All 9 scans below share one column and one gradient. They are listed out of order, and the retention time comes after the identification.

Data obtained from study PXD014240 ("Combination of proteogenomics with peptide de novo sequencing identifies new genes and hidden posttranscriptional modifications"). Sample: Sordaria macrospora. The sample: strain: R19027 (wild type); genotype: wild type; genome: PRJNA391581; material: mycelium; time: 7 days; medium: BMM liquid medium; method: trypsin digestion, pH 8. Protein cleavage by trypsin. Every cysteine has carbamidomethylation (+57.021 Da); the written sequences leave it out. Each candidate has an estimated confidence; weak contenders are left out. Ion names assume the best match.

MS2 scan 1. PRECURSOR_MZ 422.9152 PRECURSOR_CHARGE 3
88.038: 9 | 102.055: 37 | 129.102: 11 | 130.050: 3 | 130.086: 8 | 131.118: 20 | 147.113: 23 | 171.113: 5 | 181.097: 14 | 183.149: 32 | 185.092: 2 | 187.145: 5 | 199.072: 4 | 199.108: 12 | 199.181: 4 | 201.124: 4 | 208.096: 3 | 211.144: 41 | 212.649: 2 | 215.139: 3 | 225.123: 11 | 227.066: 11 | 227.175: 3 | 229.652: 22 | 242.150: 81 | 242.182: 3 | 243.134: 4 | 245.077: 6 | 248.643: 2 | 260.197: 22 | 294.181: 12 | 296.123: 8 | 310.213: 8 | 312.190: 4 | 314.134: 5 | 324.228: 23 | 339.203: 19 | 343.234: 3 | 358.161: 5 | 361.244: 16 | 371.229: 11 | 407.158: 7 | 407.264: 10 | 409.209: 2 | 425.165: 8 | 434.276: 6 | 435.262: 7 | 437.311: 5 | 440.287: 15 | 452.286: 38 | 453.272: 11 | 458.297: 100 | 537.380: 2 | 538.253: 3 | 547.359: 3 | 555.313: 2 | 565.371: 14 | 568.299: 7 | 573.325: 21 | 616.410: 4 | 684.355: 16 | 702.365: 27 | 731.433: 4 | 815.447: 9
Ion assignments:
- 147.11: y1
- 260.20: y2
- 361.24: y3
- 458.30: y4
- 229.65: y4²⁺
- 573.33: y5
- 702.37: y6
- 815.45: y7
- 242.15: b2
- 339.20: b3
- 452.29: b4
- 565.37: b5
- 129.10: y1-H2O
- 130.09: y1-NH3
- 343.23: y3-H2O
- 440.29: y4-H2O
- 555.31: y5-H2O
- 684.36: y6-H2O
- 225.12: b2-NH3
- 434.28: b4-H2O
- 435.26: b4-NH3
- 547.36: b5-H2O
- 171.11: int(PT-CO)
- 181.10: int(PT-H2O)
- 183.15: int(PL-CO)
- 187.15: int(TI-CO)
- 199.11: int(PT)
- 199.18: int(LL-CO)
- 211.14: int(PL)
- 215.14: int(TI)
- 227.07: int(ED-H2O)
- 227.18: int(LL)
- 243.13: int(LE)
- 245.08: int(ED)
- 294.18: int(PTI-H2O)
- 296.12: int(DPT-H2O)
- 312.19: int(PTI)
- 314.13: int(DPT)
- 324.23: int(PLL)
- 358.16: int(LED)
- 453.27: int(PLLE)
- 568.30: int(PLLED)
- 88.04: imm D
- 102.06: imm E
Putative peptide: LQPLLEDPTIK, confident, 99%
Retention time: 53.5 min

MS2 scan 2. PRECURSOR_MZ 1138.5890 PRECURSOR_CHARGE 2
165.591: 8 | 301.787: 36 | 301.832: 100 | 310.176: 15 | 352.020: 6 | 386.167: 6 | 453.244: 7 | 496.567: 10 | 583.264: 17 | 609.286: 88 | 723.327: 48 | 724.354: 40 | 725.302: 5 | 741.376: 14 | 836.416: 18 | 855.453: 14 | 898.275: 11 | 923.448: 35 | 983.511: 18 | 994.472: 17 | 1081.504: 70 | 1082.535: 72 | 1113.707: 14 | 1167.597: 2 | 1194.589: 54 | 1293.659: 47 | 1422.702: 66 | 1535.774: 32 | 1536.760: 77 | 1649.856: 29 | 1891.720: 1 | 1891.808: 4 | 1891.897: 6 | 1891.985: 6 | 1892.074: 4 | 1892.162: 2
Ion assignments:
- 310.18: y2
- 609.29: y5
- 723.33: y6
- 836.42: y7
- 923.45: y8
- 994.47: y9
- 1081.50: y10
- 1194.59: y11
- 1293.66: y12
- 1422.70: y13
- 1535.77: y14
- 386.17: b4
- 741.38: b7
- 983.51: b9
- 724.35: b7-NH3
- 1649.86: b16-H2O
Putative peptide: VGDNELLIEVLSASINPSDYK, confident, 99%
Retention time: 109.6 min

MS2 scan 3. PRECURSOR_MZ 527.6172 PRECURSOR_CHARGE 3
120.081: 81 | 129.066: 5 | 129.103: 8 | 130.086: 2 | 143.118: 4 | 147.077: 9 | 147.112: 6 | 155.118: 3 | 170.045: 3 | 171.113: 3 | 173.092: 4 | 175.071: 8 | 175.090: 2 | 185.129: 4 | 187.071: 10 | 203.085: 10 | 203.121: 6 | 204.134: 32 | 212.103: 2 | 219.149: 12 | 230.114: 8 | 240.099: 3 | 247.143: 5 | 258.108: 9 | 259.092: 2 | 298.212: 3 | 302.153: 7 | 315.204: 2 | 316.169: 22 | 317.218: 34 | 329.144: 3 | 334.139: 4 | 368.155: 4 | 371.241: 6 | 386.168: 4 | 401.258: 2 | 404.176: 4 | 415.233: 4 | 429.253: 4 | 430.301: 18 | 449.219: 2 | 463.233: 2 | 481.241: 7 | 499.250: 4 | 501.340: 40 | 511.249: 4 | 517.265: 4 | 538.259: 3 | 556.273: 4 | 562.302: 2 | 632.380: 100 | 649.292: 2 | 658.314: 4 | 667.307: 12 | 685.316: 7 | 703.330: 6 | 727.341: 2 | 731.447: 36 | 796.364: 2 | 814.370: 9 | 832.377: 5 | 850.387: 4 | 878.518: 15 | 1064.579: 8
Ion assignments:
- 147.11: y1
- 204.13: y2
- 317.22: y3
- 430.30: y4
- 501.34: y5
- 632.38: y6
- 731.45: y7
- 878.52: y8
- 1064.58: y10
- 175.07: b2
- 404.18: b5
- 517.27: b6
- 703.33: b8
- 850.39: b9
- 129.10: y1-H2O
- 130.09: y1-NH3
- 258.11: b3-H2O
- 329.14: b4-H2O
- 386.17: b5-H2O
- 499.25: b6-H2O
- 556.27: b7-H2O
- 685.32: b8-H2O
- 832.38: b9-H2O
- 147.08: a2
- 129.07: int(AG)
- 143.12: int(GL-CO)
- 171.11: int(GL)
- 173.09: int(TA)
- 175.09: int(MA-CO)
- 185.13: int(AL)
- 187.07: int(GE)
- 203.09: int(MA)
- 212.10: int(TAG-H2O)
- 219.15: int(FV-CO)
- 230.11: int(TAG)
- 247.14: int(FV)
- 298.21: int(ALL)
- 302.15: int(VMA)
- 316.17: int(MAL)
- 334.14: int(GEF)
- 429.25: int(MALL)
- 449.22: int(FVMA)
- 120.08: imm F
Putative peptide: SSTAGLGEFVMALLGK, confident, 99%
Retention time: 107.5 min

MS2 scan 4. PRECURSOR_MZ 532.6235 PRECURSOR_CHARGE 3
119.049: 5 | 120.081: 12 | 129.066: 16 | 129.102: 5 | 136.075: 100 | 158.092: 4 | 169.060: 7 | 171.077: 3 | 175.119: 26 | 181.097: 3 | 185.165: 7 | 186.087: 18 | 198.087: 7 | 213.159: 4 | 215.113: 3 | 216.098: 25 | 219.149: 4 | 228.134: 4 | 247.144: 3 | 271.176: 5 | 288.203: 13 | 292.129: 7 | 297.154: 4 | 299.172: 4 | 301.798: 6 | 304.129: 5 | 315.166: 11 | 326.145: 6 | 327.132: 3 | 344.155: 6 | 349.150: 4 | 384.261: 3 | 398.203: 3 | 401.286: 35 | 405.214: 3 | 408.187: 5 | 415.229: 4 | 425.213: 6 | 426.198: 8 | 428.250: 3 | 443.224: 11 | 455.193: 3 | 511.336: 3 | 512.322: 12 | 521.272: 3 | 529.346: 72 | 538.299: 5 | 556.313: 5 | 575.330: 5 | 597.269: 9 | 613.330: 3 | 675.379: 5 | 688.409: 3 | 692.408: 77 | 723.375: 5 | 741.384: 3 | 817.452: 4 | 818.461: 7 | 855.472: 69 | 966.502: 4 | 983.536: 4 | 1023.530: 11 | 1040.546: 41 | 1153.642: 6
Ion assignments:
- 175.12: y1
- 288.20: y2
- 401.29: y3
- 529.35: y4
- 692.41: y5
- 855.47: y6
- 983.54: y7
- 1040.55: y8
- 1153.64: y9
- 129.07: b2
- 216.10: b3
- 344.16: b4
- 443.22: b5
- 556.31: b6
- 613.33: b7
- 741.38: b8
- 158.09: y1-NH3
- 271.18: y2-NH3
- 384.26: y3-NH3
- 511.34: y4-H2O
- 512.32: y4-NH3
- 675.38: y5-NH3
- 966.50: y7-NH3
- 1023.53: y8-NH3
- 198.09: b3-H2O
- 326.15: b4-H2O
- 327.13: b4-NH3
- 425.21: b5-H2O
- 426.20: b5-NH3
- 538.30: b6-H2O
- 723.38: b8-H2O
- 415.23: a5
- 185.17: int(VI-CO)
- 186.09: int(GQ)
- 213.16: int(VI)
- 228.13: int(QV)
- 292.13: int(QY)
- 297.15: int(SQV-H2O)
- 299.17: int(IGQ)
- 315.17: int(SQV)
- 349.15: int(GQY)
- 405.21: int(YQL)
- 428.25: int(SQVI)
- 455.19: int(QYY)
- 136.08: imm Y
Putative peptide: GASQVIGQYYQLIR, confident, 99%
Retention time: 65.9 min

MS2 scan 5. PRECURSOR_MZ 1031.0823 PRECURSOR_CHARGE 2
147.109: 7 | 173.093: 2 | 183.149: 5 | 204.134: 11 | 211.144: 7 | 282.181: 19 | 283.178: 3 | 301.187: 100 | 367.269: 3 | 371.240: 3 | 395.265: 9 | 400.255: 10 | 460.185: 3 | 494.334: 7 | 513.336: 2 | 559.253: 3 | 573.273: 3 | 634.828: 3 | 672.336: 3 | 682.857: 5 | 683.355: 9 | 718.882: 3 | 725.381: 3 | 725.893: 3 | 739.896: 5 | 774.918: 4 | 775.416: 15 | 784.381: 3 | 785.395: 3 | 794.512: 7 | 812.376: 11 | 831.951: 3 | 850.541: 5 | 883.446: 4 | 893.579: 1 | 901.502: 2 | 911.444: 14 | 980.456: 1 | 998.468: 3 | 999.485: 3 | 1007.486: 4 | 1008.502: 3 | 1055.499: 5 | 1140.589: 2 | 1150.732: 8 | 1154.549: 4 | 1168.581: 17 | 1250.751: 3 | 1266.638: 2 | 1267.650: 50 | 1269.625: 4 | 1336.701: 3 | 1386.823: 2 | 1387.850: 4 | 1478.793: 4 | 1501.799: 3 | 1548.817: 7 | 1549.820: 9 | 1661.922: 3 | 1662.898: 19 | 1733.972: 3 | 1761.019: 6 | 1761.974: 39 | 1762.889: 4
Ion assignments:
- 204.13: y2
- 301.19: y3
- 400.26: y4
- 513.34: y5
- 794.51: y8
- 893.58: y9
- 1150.73: y12
- 812.38: b7
- 911.44: b8
- 998.47: b9
- 1055.50: b10
- 1168.58: b11
- 1267.65: b12
- 682.86: b13²⁺
- 1548.82: b15
- 774.92: b15²⁺
- 1661.92: b16
- 283.18: y3-H2O
- 980.46: b9-H2O
- 784.38: a7
- 883.45: a8
- 1140.59: a11
- 183.15: int(PL-CO)
- 211.14: int(PL)
- 282.18: int(PLA)
- 395.27: int(PLAL)
- 494.33: int(PLALV)
- 1549.82: b15 iso1
Putative peptide: IFGPEMHVSGIVPLALVPGK, confident, 99%
Retention time: 83.0 min

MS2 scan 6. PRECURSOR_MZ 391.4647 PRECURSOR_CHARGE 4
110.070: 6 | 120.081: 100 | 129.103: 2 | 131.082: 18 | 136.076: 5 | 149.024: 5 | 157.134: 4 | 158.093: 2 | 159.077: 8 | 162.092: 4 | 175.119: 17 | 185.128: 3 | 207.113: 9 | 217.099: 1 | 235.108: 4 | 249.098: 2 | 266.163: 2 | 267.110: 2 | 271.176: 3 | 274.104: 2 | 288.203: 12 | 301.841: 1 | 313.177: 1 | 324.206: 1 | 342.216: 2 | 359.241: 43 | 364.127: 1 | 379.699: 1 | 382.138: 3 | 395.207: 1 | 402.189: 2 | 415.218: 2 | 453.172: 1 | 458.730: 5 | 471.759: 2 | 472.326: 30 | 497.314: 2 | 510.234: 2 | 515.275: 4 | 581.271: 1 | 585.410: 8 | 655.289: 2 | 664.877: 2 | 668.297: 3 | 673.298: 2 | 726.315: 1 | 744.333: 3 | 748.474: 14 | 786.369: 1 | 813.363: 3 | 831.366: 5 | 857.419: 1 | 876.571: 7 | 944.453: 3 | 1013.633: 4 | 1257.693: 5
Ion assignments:
- 175.12: y1
- 288.20: y2
- 359.24: y3
- 472.33: y4
- 585.41: y5
- 748.47: y6
- 876.57: y7
- 1013.63: y8
- 1257.69: y10
- 664.88: y11²⁺
- 235.11: b2
- 158.09: y1-NH3
- 271.18: y2-NH3
- 342.22: y3-NH3
- 217.10: b2-H2O
- 207.11: a2
- 131.08: int(SA-CO)
- 157.13: int(LA-CO)
- 159.08: int(SA)
- 185.13: int(LA)
- 249.10: int(EH-H2O)
- 266.16: int(HK)
- 267.11: int(EH)
- 274.10: int(SAD)
- 364.13: int(DEH-H2O)
- 382.14: int(DEH)
- 395.21: int(EHK)
- 453.17: int(ADEH)
- 510.23: int(DEHK)
- 110.07: imm H
- 120.08: imm F
- 136.08: imm Y
Putative peptide: FSADEHKYILAIR, confident, 99%
Retention time: 39.3 min

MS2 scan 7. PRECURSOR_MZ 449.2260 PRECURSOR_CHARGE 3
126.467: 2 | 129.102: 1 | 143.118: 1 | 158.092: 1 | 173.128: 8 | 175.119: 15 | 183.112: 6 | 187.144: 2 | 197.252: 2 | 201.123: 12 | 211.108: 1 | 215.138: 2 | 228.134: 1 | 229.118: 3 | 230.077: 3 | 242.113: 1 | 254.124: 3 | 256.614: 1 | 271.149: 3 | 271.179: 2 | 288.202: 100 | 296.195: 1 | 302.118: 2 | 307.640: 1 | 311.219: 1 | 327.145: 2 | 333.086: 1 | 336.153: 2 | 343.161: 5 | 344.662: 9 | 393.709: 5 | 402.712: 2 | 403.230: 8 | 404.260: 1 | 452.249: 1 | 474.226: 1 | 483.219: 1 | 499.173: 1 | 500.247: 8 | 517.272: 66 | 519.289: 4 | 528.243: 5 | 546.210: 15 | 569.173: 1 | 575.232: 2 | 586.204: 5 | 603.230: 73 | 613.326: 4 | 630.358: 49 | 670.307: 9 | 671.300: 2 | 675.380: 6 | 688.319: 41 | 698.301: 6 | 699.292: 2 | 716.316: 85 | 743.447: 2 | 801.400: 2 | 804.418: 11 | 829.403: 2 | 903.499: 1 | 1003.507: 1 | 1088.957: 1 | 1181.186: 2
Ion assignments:
- 175.12: y1
- 288.20: y2
- 403.23: y3
- 517.27: y4
- 630.36: y5
- 743.45: y6
- 271.15: b2
- 546.21: b4
- 603.23: b5
- 302.12: b5²⁺
- 716.32: b6
- 829.40: b7
- 158.09: y1-NH3
- 271.18: y2-NH3
- 500.25: y4-NH3
- 613.33: y5-NH3
- 254.12: b2-NH3
- 586.20: b5-NH3
- 698.30: b6-H2O
- 699.29: b6-NH3
- 575.23: a5
- 688.32: a6
- 801.40: a7
- 228.13: int(IN)
- 230.08: int(ND)
- 333.09: int(CDG)
- 343.16: int(IND)
Putative peptide: NRCDGLINDIR, confident, 99%
Another precursor seems to contribute: EVLTVEGVDTKR [z=3] - b2 229.12, y3 404.26, y4 519.29, y6 675.38, y7 804.42
Retention time: 27.1 min

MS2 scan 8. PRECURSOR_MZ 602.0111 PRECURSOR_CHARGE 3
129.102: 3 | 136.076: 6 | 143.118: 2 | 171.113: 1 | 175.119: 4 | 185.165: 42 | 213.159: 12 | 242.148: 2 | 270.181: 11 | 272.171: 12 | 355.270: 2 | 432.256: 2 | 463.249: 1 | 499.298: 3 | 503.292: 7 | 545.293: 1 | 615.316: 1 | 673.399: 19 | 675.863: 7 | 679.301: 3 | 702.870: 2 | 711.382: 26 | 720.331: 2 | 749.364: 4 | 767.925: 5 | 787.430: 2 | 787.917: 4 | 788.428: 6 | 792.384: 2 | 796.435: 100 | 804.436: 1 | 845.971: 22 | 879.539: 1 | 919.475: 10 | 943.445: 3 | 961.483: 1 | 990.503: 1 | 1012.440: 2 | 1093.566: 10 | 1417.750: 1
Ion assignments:
- 175.12: y1
- 432.26: y4
- 503.29: y5
- 673.40: y7
- 788.43: y8
- 463.25: y9²⁺
- 1093.57: y11
- 675.86: y13²⁺
- 711.38: y14²⁺
- 767.93: y15²⁺
- 796.44: y16²⁺
- 845.97: y17²⁺
- 213.16: b2
- 270.18: b3
- 879.54: b9
- 702.87: y14-NH3²⁺
- 787.43: y16-H2O²⁺
- 787.92: y16-NH3²⁺
- 185.17: a2
- 143.12: int(GI-CO)
- 171.11: int(GI)
- 242.15: int(GIA)
Putative peptide: IVGIATRPAHDAVASIGR, confident, 99%
Another precursor seems to contribute: TFKGGNDYEIYEDPR [z=3] - y2 272.17, y5 679.30, b7 720.33, y6 792.38, b9 1012.44
Retention time: 33.3 min

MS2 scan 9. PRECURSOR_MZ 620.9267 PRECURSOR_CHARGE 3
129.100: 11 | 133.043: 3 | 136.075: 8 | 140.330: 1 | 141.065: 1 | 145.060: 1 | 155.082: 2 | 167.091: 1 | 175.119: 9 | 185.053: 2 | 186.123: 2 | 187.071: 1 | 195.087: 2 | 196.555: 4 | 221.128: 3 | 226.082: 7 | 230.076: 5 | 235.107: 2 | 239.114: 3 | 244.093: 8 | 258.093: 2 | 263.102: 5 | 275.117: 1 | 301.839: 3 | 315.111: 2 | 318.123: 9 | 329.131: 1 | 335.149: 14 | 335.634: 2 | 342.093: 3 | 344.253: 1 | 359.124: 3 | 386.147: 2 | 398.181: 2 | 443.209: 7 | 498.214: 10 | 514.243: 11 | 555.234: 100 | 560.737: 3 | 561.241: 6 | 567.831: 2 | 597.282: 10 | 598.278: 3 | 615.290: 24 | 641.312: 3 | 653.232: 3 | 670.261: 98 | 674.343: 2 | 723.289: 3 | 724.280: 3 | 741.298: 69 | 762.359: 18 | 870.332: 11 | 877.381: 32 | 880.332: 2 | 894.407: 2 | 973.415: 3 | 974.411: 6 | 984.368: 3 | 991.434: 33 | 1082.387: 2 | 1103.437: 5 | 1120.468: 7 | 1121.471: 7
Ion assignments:
- 175.12: y1
- 335.15: y2
- 498.21: y3
- 555.23: y4
- 670.26: y5
- 335.63: y5²⁺
- 741.30: y6
- 870.33: y7
- 186.12: b2
- 443.21: b4
- 514.24: b5
- 615.29: b6
- 762.36: b7
- 877.38: b8
- 991.43: b9
- 1120.47: b10
- 560.74: b10²⁺
- 318.12: y2-NH3
- 653.23: y5-NH3
- 723.29: y6-H2O
- 1082.39: y9-NH3
- 597.28: b6-H2O
- 973.42: b9-H2O
- 974.41: b9-NH3
- 1103.44: b10-NH3
- 155.08: int(GP)
- 187.07: int(AD)
- 226.08: int(NE-H2O)
- 230.08: int(DN)
- 235.11: int(FD-CO)
- 244.09: int(NE)
- 263.10: int(FD)
- 315.11: int(GPC)
- 386.15: int(GPCA)
- 133.04: imm C(cam)
- 136.08: imm Y
- 1121.47: b10 iso1
Putative peptide: KGPCATFDNEADGYCR, confident, 99%
Retention time: 23.0 min